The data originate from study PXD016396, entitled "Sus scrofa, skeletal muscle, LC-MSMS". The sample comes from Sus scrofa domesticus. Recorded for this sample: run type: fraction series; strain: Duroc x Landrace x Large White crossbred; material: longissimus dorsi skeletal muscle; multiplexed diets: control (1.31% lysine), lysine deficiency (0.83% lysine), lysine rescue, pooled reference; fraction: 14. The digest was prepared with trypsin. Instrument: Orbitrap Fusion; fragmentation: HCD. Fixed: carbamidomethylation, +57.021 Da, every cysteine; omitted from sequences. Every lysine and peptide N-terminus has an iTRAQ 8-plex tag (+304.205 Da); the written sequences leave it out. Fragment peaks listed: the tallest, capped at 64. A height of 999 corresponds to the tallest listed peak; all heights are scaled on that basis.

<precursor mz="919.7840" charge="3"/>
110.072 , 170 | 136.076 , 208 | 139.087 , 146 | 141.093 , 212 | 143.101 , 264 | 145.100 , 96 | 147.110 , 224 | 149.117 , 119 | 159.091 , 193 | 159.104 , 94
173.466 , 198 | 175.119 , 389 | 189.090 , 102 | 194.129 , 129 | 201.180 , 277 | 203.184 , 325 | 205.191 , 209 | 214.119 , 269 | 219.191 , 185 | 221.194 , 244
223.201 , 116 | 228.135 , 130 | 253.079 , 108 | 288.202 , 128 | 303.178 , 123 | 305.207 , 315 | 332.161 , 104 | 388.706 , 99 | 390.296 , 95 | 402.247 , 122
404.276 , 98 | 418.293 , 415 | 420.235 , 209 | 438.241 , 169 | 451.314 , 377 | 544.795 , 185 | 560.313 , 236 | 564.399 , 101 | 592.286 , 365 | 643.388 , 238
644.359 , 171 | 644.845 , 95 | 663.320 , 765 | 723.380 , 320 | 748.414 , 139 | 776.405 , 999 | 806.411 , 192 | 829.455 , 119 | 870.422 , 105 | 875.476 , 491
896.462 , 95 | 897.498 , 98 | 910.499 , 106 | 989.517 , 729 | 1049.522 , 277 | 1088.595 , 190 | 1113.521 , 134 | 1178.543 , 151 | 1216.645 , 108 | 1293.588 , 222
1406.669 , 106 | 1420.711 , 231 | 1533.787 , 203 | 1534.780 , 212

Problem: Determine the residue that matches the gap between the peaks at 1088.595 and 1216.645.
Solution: gap=128.050; residue=glutamine (Q); residue mass=128.059

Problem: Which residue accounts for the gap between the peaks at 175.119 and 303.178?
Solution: With a residue mass of 128.059, glutamine (Q) matches the gap of 128.059.

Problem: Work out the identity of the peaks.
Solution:
| m/z | ion |
|---|---|
| 175.119 | y(1) +R |
| 303.178 | y(2) +Q |
| 402.247 | y(3) +V |
| 560.313 | y(5) +GT |
| 723.380 | y(6) +Y |
| 870.422 | y(7) +M[+15.9949] |
| 1113.521 | y(9) +GW |
| 420.235 | b(1) +D |
| 592.286 | b(3) +GD |
| 663.320 | b(4) +A |
| 776.405 | b(5) +I |
| 875.476 | b(6) +V |
| 989.517 | b(7) +N |
| 1088.595 | b(8) +V |
| 1216.645 | b(9) +Q |
| 806.411 | y(7)-CH4SO |
| 1293.588 | y(11)-CH4SO |
| 1406.669 | y(12)-CH4SO |
| 748.414 | a(5) |
| 214.119 | VN internal |
| 228.135 | VQ internal |
| 136.076 | Imm-Y |
| 159.091 | Imm-W |

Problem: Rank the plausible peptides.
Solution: DGDAIVNVQAIDEGWM[+15.9949]YGTVQR (prob. 99%)

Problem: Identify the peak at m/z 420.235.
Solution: The peak at m/z 420.235 comes from b(1), that is, the first residue (D), charge 1+.